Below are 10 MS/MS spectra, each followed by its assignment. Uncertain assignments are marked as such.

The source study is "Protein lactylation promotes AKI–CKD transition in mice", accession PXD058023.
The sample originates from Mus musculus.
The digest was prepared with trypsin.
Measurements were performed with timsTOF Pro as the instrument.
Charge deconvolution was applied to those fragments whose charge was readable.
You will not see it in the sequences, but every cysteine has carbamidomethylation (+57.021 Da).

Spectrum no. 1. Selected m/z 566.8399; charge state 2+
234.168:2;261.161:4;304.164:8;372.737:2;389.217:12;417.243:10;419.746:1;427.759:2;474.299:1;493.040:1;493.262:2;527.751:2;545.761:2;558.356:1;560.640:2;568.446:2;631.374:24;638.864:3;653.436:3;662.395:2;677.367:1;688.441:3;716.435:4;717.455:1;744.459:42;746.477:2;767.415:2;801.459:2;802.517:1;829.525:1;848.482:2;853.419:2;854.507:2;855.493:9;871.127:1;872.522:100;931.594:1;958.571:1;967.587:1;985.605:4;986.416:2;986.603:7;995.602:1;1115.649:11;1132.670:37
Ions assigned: 261.161 b2, 304.164 y2, 372.737 y5 2+, 389.217 b3, 417.243 y3, 427.759 y6-H2O 2+, 631.374 y4, 688.441 a5, 716.435 b5, 744.459 y5, 829.525 b6, 854.507 y6-H2O, 855.493 y6-NH3, 872.522 y6, 958.571 b7, 967.587 y7-H2O, 985.605 y7, 1132.670 prec
Top candidate: FIQLK(+86.04)LER (good)

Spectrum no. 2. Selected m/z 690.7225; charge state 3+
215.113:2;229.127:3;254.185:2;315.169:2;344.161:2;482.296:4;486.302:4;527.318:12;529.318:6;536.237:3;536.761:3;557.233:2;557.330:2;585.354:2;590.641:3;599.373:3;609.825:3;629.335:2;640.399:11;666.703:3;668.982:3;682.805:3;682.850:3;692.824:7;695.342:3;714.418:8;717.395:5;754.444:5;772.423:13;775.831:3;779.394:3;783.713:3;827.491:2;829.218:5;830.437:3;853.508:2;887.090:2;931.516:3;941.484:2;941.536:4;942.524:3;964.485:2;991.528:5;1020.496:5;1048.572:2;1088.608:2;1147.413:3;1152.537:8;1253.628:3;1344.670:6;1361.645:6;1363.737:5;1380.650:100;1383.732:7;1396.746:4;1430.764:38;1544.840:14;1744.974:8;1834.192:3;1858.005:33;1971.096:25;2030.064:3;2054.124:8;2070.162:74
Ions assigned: 486.302 y4, 527.318 b4, 640.399 b5, 714.418 y6, 754.444 b7, 772.423 y14 2+, 827.491 y7, 853.508 b8, 941.536 y8, 1088.608 y9, 1430.764 y13, 1858.005 y16, 1971.096 y17, 2070.162 prec
Top candidate: VLNK(+72.02)LGGVEFNIDLPNKK (good)

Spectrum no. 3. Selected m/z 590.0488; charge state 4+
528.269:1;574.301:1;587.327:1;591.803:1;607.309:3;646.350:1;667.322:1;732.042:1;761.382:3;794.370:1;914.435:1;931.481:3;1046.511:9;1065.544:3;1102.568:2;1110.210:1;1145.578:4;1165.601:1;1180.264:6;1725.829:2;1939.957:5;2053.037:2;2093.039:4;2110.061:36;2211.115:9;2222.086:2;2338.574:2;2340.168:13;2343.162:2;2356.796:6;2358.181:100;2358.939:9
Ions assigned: 607.309 b9 2+, 646.350 y5, 761.382 y6, 931.481 y8, 1046.511 y17-NH3 2+, 1939.957 b16
Top candidate: FTGIK(+86.04)HEWQVNGLDDIKDR (speculative)

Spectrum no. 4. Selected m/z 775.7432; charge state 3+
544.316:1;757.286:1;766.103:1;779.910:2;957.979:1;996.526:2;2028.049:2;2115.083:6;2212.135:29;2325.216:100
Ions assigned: 544.316 y5, 957.979 y16 2+, 996.526 b9, 2028.049 y17, 2115.083 y18, 2212.135 y19, 2325.216 prec
Top candidate: IPSLDELEVIEK(+86.04)EEAGSRPK (speculative)

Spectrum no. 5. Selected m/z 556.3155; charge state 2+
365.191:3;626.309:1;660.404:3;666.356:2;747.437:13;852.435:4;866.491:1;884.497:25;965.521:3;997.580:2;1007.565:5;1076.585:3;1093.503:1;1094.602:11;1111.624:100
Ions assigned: 365.191 b3, 660.404 y4, 666.356 b5, 747.437 y5, 852.435 b6, 866.491 y6-H2O, 884.497 y6, 965.521 b7, 997.580 y7, 1111.624 prec
Top candidate: NLHSK(+86.04)WLK (good)

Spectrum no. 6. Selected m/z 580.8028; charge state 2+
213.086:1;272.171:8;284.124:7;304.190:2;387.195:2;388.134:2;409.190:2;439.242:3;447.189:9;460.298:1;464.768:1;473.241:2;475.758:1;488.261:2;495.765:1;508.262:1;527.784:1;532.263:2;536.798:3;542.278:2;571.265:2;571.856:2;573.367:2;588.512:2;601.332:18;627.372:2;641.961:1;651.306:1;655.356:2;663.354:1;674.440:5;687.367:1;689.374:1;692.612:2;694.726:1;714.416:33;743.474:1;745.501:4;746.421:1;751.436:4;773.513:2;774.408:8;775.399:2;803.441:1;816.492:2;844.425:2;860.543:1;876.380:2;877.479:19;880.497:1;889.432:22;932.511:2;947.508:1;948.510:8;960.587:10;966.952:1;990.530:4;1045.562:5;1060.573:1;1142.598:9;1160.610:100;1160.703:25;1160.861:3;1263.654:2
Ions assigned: 213.086 b2, 272.171 y2, 284.124 b3, 387.195 y3, 439.242 y6 2+, 447.189 b4, 601.332 y4, 714.416 y5, 774.408 b6, 877.479 y6, 889.432 b7, 948.510 y7, 1045.562 y8
Top candidate: DPAYLK(+86.04)DPR (good)

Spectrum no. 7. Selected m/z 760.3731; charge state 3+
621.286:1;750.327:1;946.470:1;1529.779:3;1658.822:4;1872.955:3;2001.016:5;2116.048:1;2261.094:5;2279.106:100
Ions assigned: 621.286 b4, 750.327 b5, 946.470 y9, 1529.779 y14, 1658.822 y15, 1872.955 y16, 2001.016 y17, 2116.048 y18, 2279.106 prec
Top candidate: YDQK(+86.04)EGYLHIGGTTQQAQR (tentative)

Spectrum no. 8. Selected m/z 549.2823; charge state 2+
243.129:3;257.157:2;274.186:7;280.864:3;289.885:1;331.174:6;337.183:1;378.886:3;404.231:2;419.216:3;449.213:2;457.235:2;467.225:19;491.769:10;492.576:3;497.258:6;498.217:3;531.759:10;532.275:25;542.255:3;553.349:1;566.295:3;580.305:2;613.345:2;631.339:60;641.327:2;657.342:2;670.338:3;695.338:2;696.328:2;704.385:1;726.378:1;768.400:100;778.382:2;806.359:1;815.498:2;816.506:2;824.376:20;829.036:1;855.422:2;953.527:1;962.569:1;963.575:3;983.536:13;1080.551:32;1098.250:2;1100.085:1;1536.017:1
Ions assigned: 257.157 y2-NH3, 274.186 y2, 449.213 b3-H2O, 467.225 b3, 491.769 y7 2+, 532.275 y4, 566.295 b4, 580.305 int(K(+86.04)HVE), 631.339 y5, 695.338 b5, 768.400 y6, 806.359 b6-H2O, 824.376 b6
Top candidate: DK(+86.04)HVEEVR (good)

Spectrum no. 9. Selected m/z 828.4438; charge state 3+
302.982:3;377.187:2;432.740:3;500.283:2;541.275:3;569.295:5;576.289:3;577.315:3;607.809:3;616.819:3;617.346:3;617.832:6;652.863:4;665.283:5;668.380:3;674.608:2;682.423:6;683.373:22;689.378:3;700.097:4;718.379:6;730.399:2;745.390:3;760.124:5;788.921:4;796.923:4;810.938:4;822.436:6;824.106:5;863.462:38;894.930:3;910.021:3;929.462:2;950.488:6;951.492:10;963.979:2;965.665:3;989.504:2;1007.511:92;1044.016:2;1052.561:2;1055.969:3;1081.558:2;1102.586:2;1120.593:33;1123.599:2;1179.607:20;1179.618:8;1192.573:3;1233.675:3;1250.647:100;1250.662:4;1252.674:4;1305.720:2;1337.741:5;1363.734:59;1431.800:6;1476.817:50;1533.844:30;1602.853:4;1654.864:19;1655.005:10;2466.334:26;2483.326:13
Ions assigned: 616.819 b10-H2O 2+, 617.346 y11 2+, 652.863 y12 2+, 730.399 b12-NH3 2+, 810.938 b14 2+, 822.436 prec-H2O 3+, 863.462 y7, 950.488 y8, 989.504 y9-H2O, 1007.511 y9, 1102.586 y10-H2O, 1120.593 y10, 1179.618 b9, 1233.675 y11, 1250.647 b10, 1363.734 b11, 1476.817 b12, 1533.844 b13, 1602.853 b14-H2O, 2483.326 prec
Top candidate: SWLHNDLK(+86.04)VALIGSPVDLTYR (tentative)

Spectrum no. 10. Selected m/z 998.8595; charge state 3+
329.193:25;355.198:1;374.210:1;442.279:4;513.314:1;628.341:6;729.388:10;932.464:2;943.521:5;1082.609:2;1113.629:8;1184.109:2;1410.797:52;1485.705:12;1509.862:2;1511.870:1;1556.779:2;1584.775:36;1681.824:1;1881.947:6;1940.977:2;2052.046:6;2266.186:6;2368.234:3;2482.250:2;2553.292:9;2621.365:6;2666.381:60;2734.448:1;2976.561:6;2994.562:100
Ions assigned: 329.193 y3, 355.198 int(AVPS), 374.210 b3, 442.279 y4, 513.314 y5, 628.341 y6, 729.388 y7, 932.464 b17-H2O 2+, 943.521 y8, 1113.629 y10, 1184.109 b21 2+, 1410.797 y13, 1485.705 b13, 1509.862 y14, 1556.779 a14, 1584.775 b14, 1681.824 b15, 1881.947 b17, 2052.046 b19, 2266.186 b20, 2482.250 b22, 2553.292 b23, 2621.365 y24, 2666.381 b24, 2734.448 y25, 2994.562 prec
Top candidate: M(+15.99)LISSEDVLHSWAVPSLGLK(+86.04)TDAIPGR (tentative)